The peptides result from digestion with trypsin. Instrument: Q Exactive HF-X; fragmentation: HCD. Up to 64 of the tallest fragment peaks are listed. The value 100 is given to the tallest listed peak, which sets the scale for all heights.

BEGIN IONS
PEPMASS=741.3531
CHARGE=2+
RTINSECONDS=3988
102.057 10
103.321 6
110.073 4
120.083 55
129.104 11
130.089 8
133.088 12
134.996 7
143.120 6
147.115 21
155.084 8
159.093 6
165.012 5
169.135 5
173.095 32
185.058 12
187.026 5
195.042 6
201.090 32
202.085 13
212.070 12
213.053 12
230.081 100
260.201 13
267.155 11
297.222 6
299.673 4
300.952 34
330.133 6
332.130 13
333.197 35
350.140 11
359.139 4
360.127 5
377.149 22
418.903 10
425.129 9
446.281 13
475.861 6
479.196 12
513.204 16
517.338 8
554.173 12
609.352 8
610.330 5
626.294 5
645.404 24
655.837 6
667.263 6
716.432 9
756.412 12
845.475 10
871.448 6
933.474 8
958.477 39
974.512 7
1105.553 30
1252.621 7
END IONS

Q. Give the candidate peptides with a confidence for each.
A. DNFFSDFYIWK (almost certain)

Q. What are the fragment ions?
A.
imm(F) 120.083
y1-H2O 129.104
y1-NH3 130.089
y1 147.115
imm(W) 159.093
a2 202.085
b2-H2O 212.070
b2-NH3 213.053
b2 230.081
internal FSD-H2O 332.130
y2 333.197
internal FSD 350.140
b3-H2O 359.139
b3-NH3 360.127
b3 377.149
y3 446.281
internal SDFY 513.204
y4 609.352
y5 756.412
y6 871.448
y7 958.477
y8 1105.553
y9 1252.621

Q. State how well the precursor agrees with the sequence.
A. The calculated m/z comes out at 741.3404, for an error of +17.1 ppm.

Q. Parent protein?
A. oligo-1,6-glucosidase (CNY62_08285, A0A1D2LX56, Brochothrix thermosphacta), residues 119 to 129; the same sequence is also encoded elsewhere (other genes: 1).

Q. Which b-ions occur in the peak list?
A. b2 and b3.

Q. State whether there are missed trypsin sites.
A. No, none.